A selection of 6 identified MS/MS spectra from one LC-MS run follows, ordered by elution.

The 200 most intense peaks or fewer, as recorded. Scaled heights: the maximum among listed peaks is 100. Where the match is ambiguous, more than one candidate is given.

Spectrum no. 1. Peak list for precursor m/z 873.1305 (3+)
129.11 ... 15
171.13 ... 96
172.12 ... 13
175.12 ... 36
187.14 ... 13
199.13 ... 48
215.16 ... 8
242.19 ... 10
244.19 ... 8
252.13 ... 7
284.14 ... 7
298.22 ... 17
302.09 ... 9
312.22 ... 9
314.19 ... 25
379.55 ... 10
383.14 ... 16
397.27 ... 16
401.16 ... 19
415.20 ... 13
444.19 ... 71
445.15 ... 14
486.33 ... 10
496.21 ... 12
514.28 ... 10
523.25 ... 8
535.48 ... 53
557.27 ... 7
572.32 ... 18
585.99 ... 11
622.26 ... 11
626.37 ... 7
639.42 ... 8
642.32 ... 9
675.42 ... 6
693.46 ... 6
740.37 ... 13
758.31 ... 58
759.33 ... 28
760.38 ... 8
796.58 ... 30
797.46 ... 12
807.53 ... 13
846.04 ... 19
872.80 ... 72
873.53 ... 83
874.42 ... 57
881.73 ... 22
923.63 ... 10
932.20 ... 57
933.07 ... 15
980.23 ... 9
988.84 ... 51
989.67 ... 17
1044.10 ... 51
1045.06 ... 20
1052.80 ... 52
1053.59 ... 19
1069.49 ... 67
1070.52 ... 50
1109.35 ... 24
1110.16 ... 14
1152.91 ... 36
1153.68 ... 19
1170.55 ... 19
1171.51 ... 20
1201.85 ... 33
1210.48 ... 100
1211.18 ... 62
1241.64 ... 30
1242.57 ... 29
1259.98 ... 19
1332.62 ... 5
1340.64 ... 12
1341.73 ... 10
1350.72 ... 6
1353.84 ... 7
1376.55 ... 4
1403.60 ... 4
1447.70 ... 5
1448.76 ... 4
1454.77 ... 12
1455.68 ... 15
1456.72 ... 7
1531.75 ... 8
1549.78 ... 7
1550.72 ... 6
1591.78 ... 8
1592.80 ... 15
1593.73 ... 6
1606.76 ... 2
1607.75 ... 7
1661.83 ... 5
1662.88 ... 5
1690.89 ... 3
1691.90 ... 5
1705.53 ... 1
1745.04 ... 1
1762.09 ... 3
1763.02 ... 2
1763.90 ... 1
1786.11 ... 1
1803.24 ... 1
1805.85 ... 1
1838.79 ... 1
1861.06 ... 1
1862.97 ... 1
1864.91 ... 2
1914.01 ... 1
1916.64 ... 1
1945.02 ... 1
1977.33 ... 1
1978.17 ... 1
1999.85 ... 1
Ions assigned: 171.13 a2 | 175.12 y1 | 199.13 b2 | 314.19 b3 | 383.14 b4-H2O | 401.16 b4 | 444.19 y4 | 445.15 y4 M+1 | 486.33 a5 | 496.21 b5-H2O | 514.28 b5 | 535.48 y9(2+) | 572.32 y5 | 585.99 y10(2+) | 639.42 b12(2+) | 642.32 b6 | 740.37 y6-H2O | 758.31 y6 | 759.33 y6 M+1 | 796.58 y14(2+) | 846.04 y15(2+) | 881.73 y16(2+) | 932.20 y17(2+) | 988.84 y18(2+) | 1052.80 y19(2+) | 1069.49 y9 | 1070.52 y9 M+1 | 1109.35 y20(2+) | 1152.91 y21(2+) | 1170.55 y10 | 1210.48 y22(2+) | 1241.64 y11 | 1242.57 y11 M+1 | 1259.98 y23(2+) | 1340.64 y12 | 1341.73 y12 M+1 | 1447.70 b14 | 1448.76 b14 M+1 | 1454.77 y13 | 1591.78 y14 | 1690.89 y15 | 1745.04 b17 | 1762.09 y16 | 1763.02 y16 M+1 | 1862.97 y17
Leading candidate: VVDSLQLTAVHNVATPVDWKPGDR
Chance of being right: 99%
Other possibilities: n/a
Precursor mass error: +1.4 ppm
Explained intensity: 59%
Bond coverage: 20 of 23

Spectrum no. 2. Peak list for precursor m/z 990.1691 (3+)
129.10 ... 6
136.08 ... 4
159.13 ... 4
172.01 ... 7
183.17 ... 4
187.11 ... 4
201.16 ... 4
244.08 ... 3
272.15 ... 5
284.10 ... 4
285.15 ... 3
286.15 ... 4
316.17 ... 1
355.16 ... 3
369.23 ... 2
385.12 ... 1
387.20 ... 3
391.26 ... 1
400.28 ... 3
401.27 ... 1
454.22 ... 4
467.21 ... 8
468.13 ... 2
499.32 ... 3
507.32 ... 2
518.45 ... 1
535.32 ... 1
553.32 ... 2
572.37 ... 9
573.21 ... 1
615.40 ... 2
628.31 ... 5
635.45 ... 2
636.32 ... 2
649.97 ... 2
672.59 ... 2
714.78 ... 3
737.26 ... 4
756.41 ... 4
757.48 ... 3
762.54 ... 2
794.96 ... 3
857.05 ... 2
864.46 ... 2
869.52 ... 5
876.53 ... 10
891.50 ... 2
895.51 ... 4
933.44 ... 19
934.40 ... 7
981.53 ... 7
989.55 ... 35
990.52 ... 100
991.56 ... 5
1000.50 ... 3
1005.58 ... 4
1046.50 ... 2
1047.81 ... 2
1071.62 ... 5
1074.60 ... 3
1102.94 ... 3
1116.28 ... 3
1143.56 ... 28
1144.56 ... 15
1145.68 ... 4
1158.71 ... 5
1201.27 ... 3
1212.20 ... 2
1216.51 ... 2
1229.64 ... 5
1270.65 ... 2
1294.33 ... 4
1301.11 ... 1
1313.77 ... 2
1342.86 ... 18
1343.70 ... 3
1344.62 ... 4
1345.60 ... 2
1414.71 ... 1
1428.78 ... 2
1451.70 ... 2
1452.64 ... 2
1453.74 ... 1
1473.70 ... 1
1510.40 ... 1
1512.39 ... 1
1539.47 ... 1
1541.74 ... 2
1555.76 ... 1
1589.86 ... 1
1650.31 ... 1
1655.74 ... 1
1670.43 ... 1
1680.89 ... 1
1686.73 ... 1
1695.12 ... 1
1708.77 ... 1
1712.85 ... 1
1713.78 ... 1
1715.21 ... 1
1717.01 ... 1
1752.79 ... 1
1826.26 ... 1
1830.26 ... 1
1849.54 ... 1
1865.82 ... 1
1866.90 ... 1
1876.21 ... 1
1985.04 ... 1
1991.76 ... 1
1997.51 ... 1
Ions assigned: 129.10 y1-H2O | 172.01 b2 | 467.21 y8(2+) | 572.37 y10(2+) | 857.05 b17(2+) | 864.46 y16-H2O(2+) | 869.52 b25(3+) | 895.51 y25(3+) | 933.44 y8 | 934.40 y8 M+1 | 1046.50 y9 | 1116.28 y20(2+) | 1143.56 y10 | 1144.56 y10 M+1 | 1201.27 y22(2+) | 1216.51 b24-H2O(2+) | 1294.33 y24(2+) | 1313.77 y12 | 1342.86 y25(2+) | 1414.71 y13 | 1655.74 b16 | 1712.85 b17 | 1713.78 b17 M+1
Leading candidate: GNLPGEAVVKEEAMETGIPIPTTDRSEK
Chance of being right: 90%
Other possibilities: n/a
Precursor mass error: -0.2 ppm
Explained intensity: 31%
Bond coverage: 12 of 27

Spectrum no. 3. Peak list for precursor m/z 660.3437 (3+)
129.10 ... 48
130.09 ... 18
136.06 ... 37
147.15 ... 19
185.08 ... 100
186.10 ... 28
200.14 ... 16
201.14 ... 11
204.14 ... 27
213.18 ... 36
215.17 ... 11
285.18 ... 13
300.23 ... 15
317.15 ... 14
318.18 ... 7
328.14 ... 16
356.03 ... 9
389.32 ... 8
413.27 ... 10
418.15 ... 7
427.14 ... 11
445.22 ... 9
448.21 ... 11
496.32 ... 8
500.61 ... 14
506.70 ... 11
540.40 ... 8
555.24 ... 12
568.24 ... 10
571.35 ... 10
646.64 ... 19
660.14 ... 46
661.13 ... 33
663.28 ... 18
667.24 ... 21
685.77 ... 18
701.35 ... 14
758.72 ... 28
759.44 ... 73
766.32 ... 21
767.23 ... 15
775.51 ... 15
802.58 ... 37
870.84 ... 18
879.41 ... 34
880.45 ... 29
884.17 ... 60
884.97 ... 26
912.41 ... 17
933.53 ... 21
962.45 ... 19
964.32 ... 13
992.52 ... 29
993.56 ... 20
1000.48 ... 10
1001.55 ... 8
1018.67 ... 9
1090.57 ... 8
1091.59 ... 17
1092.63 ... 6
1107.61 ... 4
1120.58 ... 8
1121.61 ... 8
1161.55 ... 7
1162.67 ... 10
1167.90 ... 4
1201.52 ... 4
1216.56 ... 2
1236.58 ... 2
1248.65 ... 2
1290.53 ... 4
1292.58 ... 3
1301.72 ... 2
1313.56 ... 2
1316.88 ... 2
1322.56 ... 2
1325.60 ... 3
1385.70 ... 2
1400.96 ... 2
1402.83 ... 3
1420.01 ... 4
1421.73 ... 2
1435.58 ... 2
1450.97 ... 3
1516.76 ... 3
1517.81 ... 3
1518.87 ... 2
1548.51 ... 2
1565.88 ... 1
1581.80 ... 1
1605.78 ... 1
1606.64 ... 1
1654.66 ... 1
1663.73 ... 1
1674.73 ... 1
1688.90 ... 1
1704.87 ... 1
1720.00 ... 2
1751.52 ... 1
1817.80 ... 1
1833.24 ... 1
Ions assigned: 129.10 y1-H2O | 136.06 Y immonium | 147.15 y1 | 185.08 a2 | 204.14 y2 | 213.18 b2 | 300.23 y3-NH3 | 317.15 y3 | 445.22 b4-H2O or b8(2+) | 448.21 y4 | 663.28 y6 | 701.35 y13-H2O(2+) | 758.72 y14(2+) | 766.32 b14(2+) | 802.58 y15(2+) | 879.41 b16-H2O(2+) | 884.17 y16(2+) | 933.53 y17(2+) | 962.45 y9 | 1090.57 y10 | 1161.55 y11 | 1290.53 y12 | 1385.70 b13-H2O | 1402.83 y13-NH3 | 1516.76 y14 | 1517.81 y14 M+1
Leading candidate: IVYSPEEAKDIASQMIGK
Chance of being right: 99%
Other possibilities: n/a
Precursor mass error: +0.6 ppm
Explained intensity: 44%
Bond coverage: 13 of 17

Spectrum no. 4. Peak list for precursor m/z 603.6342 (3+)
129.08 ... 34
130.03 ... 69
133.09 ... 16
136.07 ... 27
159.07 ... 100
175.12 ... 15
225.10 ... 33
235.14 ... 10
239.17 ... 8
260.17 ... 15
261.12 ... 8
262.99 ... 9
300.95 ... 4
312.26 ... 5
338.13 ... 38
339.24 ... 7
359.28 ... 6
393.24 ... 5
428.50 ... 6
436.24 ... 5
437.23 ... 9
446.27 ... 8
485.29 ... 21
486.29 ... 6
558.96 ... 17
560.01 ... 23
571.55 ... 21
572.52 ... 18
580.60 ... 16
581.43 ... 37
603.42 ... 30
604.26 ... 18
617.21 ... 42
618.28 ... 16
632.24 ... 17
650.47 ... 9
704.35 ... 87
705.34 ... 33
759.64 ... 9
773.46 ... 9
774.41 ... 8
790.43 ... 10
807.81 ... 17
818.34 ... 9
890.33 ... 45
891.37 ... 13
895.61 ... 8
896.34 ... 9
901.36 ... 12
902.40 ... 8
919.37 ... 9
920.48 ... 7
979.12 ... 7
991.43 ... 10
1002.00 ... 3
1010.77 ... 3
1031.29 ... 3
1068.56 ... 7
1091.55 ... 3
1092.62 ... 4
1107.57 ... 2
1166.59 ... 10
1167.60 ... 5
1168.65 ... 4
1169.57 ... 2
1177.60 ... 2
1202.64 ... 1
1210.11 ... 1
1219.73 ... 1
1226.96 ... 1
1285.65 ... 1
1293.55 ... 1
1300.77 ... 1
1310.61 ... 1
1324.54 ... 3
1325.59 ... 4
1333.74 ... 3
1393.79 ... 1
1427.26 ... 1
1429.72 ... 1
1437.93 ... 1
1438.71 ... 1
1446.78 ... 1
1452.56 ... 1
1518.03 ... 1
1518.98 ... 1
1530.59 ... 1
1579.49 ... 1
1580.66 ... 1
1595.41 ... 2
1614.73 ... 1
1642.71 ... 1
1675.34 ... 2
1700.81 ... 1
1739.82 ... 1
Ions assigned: 159.07 W immonium | 175.12 y1 | 225.10 b2 | 338.13 b3 | 359.28 y3 | 446.27 y4 | 485.29 b4 | 486.29 b4 M+1 | 560.01 y5 | 617.21 y6 | 618.28 y6 M+1 | 632.24 b5 | 704.35 y7 | 705.34 y7 M+1 | 773.46 b13-H2O(2+) | 790.43 a6 | 818.34 b6 | 890.33 y8 | 891.37 y8 M+1 | 901.36 b7-H2O | 902.40 b7-H2O M+1 | 919.37 b7 | 920.48 b7 M+1 | 991.43 y9 | 1177.60 y10 | 1324.54 y11
Leading candidate: SHIFFWTWSGNSLAR
Chance of being right: 99%
Other possibilities: n/a
Precursor mass error: +0.7 ppm
Explained intensity: 52%
Bond coverage: 12 of 14

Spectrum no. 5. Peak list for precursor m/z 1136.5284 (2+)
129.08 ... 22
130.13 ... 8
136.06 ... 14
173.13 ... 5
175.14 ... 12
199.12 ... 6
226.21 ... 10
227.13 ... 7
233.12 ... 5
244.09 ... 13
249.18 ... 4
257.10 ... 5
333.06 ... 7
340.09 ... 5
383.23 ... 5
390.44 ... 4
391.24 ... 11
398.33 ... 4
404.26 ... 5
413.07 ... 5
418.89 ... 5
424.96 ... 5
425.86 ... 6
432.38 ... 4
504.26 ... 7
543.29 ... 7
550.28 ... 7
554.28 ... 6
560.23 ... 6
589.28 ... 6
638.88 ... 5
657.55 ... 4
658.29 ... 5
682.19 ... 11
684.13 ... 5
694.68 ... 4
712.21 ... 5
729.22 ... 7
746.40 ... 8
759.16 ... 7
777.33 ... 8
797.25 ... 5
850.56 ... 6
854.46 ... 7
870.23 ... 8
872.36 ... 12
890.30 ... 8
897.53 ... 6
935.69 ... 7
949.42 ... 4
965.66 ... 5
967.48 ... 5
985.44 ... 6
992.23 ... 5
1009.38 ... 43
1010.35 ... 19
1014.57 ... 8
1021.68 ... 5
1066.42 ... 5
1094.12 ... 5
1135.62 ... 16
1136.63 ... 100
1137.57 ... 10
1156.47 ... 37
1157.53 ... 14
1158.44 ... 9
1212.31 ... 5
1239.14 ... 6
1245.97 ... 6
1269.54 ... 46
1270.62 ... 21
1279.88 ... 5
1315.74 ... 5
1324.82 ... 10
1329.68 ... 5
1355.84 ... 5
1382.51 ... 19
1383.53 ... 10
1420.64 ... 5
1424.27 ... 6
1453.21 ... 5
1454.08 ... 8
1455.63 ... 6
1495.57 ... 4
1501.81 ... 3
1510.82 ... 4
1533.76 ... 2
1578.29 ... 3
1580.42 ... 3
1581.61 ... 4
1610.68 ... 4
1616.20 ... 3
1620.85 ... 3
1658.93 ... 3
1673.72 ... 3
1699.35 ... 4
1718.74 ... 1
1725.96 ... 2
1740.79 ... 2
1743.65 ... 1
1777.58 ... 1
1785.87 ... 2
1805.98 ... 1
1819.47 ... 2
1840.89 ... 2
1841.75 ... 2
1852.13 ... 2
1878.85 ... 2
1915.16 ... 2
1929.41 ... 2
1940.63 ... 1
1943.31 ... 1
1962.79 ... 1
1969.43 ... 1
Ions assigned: 175.14 y1 | 333.06 b4 | 404.26 a5 | 682.19 y5 | 759.16 b8-H2O | 777.33 b8 | 797.25 y6 | 872.36 b9-H2O | 890.30 b9 | 985.44 b10-H2O | 1009.38 y8 | 1010.35 y8 M+1 | 1156.47 y9 | 1157.53 y9 M+1 | 1269.54 y10 | 1270.62 y10 M+1 | 1382.51 y11 | 1383.53 y11 M+1 | 1495.57 y12 | 1610.68 y13 | 1725.96 y14 | 1840.89 y15 | 1841.75 y15 M+1
Leading candidate: TSGSVDDDLIIFPDDCEFKR
Chance of being right: 99%
Other possibilities: n/a
Precursor mass error: +2.5 ppm
Explained intensity: 35%
Bond coverage: 12 of 19
Source protein: Proteasomal ubiquitin receptor ADRM1-B (adrm1-b, Q7ZXD6)

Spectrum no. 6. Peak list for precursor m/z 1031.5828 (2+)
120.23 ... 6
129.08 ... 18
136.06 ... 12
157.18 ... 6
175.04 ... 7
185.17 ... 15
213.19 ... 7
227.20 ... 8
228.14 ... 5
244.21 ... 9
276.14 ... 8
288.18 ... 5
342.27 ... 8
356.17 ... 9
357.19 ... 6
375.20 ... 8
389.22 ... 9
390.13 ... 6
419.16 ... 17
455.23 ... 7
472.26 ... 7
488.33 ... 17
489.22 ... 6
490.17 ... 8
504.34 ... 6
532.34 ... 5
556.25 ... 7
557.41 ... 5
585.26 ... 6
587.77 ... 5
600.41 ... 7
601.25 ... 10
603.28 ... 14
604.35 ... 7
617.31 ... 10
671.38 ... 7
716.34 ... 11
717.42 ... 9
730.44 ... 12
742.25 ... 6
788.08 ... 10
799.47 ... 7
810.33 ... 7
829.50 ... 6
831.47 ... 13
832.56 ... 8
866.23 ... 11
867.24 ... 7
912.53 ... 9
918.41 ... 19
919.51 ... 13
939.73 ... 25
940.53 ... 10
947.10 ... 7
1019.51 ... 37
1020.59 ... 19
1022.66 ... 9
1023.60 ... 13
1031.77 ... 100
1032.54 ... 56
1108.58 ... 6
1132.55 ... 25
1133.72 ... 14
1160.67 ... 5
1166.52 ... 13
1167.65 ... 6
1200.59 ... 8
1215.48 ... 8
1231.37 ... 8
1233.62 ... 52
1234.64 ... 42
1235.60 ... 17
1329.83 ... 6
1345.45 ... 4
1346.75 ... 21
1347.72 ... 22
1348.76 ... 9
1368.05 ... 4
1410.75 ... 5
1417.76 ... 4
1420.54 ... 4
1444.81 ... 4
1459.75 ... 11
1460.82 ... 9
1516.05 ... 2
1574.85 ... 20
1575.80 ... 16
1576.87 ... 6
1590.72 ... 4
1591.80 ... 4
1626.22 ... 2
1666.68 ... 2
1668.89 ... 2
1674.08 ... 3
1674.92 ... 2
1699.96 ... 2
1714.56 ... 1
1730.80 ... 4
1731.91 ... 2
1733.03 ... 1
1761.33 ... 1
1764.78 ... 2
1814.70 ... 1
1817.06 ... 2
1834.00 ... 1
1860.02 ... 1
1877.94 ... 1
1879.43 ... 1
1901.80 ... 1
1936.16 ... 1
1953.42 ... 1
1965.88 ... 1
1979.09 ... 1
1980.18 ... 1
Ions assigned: 129.08 y1-H2O | 157.18 a2 | 185.17 b2 | 389.22 b4 | 488.33 y4 or b5 | 585.26 b6-H2O | 601.25 y5 | 603.28 b6 | 604.35 b6 M+1 | 617.31 y11(2+) | 716.34 b7 | 730.44 y6 | 788.08 y14(2+) | 829.50 b8 | 831.47 y7 | 832.56 y7 M+1 | 866.23 y16(2+) | 912.53 b9-H2O | 918.41 y8 | 919.51 y8 M+1 | 939.73 y17(2+) | 1019.51 y9 | 1020.59 y9 M+1 | 1022.66 parent-H2O(2+) | 1132.55 y10 | 1133.72 y10 M+1 | 1233.62 y11 | 1234.64 y11 M+1 | 1346.75 y12 | 1444.81 b14-NH3 | 1459.75 y13 | 1460.82 y13 M+1 | 1574.85 y14 | 1575.80 y14 M+1 | 1674.08 y15 | 1674.92 y15 M+1 | 1860.02 y17-H2O
Leading candidate: IAFGVDLLTLTSTEIANRK
Chance of being right: 99%
Other possibilities: n/a
Precursor mass error: +2.0 ppm
Explained intensity: 48%
Bond coverage: 13 of 18

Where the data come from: Taxonomy: Xenopus laevis. Streptavidin beads carrying biotinylated H3.3 tail peptides incubated with interphase or mitotic egg extracts, washed, on-bead trypsin/LysC digestion, C18 StageTip desalting; RSLCnano nanoLC coupled to an Orbitrap Fusion Tribrid; Sequest HF search (Proteome Discoverer). Experimental condition: material: egg extract; extract: biotinylated H3.3 N-terminal tail peptide pull-down, streptavidin beads. Enzymatic digestion was performed using trypsin. The technique used to fragment the peptides was HCD. Fragment tolerance: 0.5 m/z.